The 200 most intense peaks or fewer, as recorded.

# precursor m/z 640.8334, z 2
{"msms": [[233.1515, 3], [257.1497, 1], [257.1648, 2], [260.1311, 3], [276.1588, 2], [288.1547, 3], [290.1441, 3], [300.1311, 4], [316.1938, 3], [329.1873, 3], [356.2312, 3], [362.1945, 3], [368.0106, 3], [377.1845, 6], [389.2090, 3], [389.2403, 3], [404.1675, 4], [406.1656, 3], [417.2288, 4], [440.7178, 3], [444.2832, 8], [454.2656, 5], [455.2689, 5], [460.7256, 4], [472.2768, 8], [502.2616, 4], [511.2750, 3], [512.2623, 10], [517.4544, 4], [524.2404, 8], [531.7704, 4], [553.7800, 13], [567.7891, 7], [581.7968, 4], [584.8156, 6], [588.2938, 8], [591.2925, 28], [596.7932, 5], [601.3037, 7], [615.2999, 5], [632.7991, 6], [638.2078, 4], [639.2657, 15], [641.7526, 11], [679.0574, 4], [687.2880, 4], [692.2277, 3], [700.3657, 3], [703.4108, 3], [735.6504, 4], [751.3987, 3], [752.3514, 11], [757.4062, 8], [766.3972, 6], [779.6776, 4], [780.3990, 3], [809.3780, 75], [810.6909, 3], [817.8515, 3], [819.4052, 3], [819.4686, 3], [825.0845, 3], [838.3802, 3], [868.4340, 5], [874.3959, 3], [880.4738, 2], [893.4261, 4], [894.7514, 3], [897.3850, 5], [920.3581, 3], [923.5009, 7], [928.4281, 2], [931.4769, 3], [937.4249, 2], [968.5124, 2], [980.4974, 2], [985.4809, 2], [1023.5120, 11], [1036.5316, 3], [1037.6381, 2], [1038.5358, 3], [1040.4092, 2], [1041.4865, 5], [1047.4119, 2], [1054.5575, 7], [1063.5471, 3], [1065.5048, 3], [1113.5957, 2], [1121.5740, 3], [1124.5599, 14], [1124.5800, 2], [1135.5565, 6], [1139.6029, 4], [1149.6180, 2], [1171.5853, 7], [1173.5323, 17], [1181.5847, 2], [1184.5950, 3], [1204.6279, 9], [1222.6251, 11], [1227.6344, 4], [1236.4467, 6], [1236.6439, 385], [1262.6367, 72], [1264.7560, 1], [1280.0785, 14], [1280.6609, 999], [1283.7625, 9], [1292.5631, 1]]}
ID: VGTK(+86.04)GLDFSDR (40%)
Peak assignments: [(290.1441, "y2"), (444.2832, "a4"), (454.2656, "b4-H2O"), (472.2768, "b4"), (512.2623, "y8 2+"), (524.2404, "y4"), (591.2925, "y10 2+"), (752.3514, "y6"), (757.4062, "b7"), (809.3780, "y7"), (1023.5120, "y8"), (1124.5599, "y9"), (1181.5847, "y10")]

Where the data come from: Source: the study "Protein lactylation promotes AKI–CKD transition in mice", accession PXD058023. This sample is of Mus musculus origin. The sample: material: kidney. Enzyme: trypsin. The instrument in this experiment was timsTOF Pro. Fragment peaks have been charge-reduced to 1+ wherever their charge could be determined.